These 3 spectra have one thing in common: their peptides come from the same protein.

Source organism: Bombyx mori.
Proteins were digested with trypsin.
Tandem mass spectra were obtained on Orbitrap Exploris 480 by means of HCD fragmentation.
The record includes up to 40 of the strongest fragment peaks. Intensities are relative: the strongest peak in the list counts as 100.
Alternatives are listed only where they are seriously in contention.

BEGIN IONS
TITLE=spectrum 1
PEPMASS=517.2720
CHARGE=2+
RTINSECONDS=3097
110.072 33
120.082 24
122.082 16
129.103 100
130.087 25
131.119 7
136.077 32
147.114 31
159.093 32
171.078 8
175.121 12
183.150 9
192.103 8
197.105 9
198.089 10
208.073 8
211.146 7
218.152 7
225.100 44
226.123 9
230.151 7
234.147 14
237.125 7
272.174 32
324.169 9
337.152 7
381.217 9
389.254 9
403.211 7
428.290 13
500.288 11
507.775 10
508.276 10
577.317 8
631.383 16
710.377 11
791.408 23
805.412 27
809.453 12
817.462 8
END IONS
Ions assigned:
| m/z | ion |
|---|---|
| 147.114 | y(1) |
| 234.147 | y(2) |
| 381.217 | y(3) |
| 710.377 | y(6) |
| 809.453 | y(7) |
| 225.100 | b(2) |
| 324.169 | b(3) |
| 129.103 | y(1)-H2O |
| 130.087 | y(1)-NH3 |
| 197.105 | a(2) |
| 110.072 | imm(H) |
| 120.082 | imm(F) |
Likeliest peptide: SHVTLDFSK
Certainty: 99%

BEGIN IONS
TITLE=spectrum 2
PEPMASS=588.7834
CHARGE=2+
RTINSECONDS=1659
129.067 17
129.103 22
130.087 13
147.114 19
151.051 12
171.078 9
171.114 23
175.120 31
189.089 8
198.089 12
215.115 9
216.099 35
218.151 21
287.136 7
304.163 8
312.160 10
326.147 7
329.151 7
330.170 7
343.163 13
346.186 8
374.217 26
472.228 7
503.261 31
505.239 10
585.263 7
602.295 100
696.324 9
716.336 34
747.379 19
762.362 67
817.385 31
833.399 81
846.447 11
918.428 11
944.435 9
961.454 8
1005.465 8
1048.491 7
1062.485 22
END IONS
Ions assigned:
| m/z | ion |
|---|---|
| 175.120 | y(1) |
| 374.217 | y(4) |
| 503.261 | y(5) |
| 762.362 | y(7) |
| 833.399 | y(8) |
| 961.454 | y(9) |
| 1048.491 | y(10) |
| 129.067 | b(2) |
| 216.099 | b(3) |
| 944.435 | y(9)-NH3 |
| 472.228 | y(9)-H2O^2 |
| 198.089 | b(3)-H2O |
| 326.147 | b(4)-H2O |
| 287.136 | internal-ASQ |
| 329.151 | internal-EGAA |
Likeliest peptide: GASQAC[Carbamidomethyl]VEGAAR
Certainty: 90%
Likely also present: LGSTTNPSNER (2+, m/z 588.29): b(2) 171.114, y(2) 304.163, y(4) 505.239, y(5) 602.295, y(6) 716.336, y(7) 817.385, y(8) 918.428, y(9) 1005.465, y(10) 1062.485

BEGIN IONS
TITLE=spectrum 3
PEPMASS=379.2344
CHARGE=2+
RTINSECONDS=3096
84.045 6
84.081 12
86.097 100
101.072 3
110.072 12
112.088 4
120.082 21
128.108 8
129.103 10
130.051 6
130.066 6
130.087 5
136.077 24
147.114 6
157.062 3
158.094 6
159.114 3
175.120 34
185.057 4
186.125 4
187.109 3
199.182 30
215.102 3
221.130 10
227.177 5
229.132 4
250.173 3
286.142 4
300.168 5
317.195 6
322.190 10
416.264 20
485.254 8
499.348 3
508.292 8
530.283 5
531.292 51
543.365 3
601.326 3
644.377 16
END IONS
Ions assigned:
| m/z | ion |
|---|---|
| 175.120 | y(1) |
| 317.195 | y(3) |
| 416.264 | y(4) |
| 531.292 | y(5) |
| 644.377 | y(6) |
| 227.177 | b(2) |
| 158.094 | y(1)-NH3 |
| 229.132 | y(2)-NH3 |
| 300.168 | y(3)-NH3 |
| 199.182 | a(2) |
| 187.109 | internal-DV-CO |
| 215.102 | internal-DV |
| 286.142 | internal-DVA |
| 86.097 | imm(L/I) |
| 112.088 | imm(R-NH3) |
Likeliest peptide: LLDVAAR
Certainty: 99%

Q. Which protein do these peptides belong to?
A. Nodal modulator 1 (A0A8R2LWA9).

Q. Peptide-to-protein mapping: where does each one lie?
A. SHVTLDFSK (38-46), GASQACVEGAAR (602-613), LLDVAAR (1129-1135).

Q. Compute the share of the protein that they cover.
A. They account for 28 of the protein's 1151 residues (2%).